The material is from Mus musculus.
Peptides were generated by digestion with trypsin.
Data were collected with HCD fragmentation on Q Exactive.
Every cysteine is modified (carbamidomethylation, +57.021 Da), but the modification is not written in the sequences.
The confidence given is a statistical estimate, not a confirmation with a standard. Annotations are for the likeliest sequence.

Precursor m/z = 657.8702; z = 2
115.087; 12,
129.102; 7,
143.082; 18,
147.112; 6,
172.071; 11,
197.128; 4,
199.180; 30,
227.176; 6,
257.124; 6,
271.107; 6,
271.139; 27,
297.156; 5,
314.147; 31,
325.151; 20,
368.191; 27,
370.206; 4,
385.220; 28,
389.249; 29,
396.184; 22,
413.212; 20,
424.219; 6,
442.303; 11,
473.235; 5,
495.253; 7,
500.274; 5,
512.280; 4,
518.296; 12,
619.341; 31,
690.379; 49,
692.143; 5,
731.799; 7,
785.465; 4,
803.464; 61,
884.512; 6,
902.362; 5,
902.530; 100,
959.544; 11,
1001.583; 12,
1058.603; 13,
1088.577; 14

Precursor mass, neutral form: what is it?
1313.726 Da, calculated as (m/z − 1.00728) × 2.

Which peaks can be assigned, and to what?
147.112 [y1]; 389.249 [y2]; 518.296 [y3]; 619.341 [y4]; 690.379 [y5]; 803.464 [y6]; 902.530 [y7]; 1001.583 [y8]; 1058.603 [y9]; 143.082 [b2]; 257.124 [b3]; 314.147 [b4]; 413.212 [b5]; 512.280 [b6]; 129.102 [y1-H2O]; 500.274 [y3-H2O]; 785.465 [y6-H2O]; 884.512 [y7-H2O]; 396.184 [b5-NH3]; 495.253 [b6-NH3]; 115.087 [a2]; 385.220 [a5]; 172.071 [int(NG)]; 271.139 [int(NGV)]; 370.206 [int(NGVV)]; 473.235 [int(TEK[+114.0429])]

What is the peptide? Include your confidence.
AANGVVLATEK[+114.0429]K, confident, 99%

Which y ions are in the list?
y1, y2, y3, y4, y5, y6, y7, y8 and y9.

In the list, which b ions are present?
b2, b3, b4, b5 and b6.

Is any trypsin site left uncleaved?
It has none.

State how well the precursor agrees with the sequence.
The computed m/z is 657.8724; the error is therefore -3.4 ppm.